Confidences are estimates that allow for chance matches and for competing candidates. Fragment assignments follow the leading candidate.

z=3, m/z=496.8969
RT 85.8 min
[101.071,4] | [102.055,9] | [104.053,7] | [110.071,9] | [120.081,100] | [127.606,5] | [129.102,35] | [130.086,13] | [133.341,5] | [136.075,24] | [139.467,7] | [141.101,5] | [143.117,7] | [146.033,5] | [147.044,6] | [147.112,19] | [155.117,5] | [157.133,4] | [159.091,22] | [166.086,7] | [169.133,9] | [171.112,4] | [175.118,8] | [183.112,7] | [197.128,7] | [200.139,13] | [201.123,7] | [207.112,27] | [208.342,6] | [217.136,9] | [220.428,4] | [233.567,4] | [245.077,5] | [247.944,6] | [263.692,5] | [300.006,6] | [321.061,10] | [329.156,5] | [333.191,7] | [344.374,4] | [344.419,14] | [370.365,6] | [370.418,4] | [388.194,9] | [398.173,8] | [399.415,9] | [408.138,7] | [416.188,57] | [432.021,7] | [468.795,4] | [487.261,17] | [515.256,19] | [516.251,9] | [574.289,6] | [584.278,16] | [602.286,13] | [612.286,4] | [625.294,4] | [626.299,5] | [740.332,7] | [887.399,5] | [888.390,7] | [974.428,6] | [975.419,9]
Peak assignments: {"120.081": "Imm-F", "416.188": "b4", "129.102": "y1-H2O", "136.075": "Imm-Y", "159.091": "Imm-W", "515.256": "b5", "147.112": "y1", "487.261": "a5", "584.278": "b6-H2O", "602.286": "b6", "130.086": "y1-NH3", "388.194": "a4", "975.419": "b9-H2O", "102.055": "Imm-E", "398.173": "b4-H2O", "408.138": "int DEY", "333.191": "y2", "740.332": "y5", "974.428": "y7", "574.289": "a6", "887.399": "y6", "329.156": "b3", "245.077": "int DE", "625.294": "y4"}
Peptide candidates:
1. RGDSVSFDEYWK 99%
Elemental formula: C67H93N17O22 | Backbone bonds with an ion: 8 of 11 | Measured neutral mass: 1487.669 Da

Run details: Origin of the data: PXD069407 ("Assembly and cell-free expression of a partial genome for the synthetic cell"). Sample conditions: material: cell-free expression reaction (PURE system); time: 16 h at 37 °C; extract: tryptic digest. The peptides come from proteins digested with trypsin. Instrument: Q Exactive.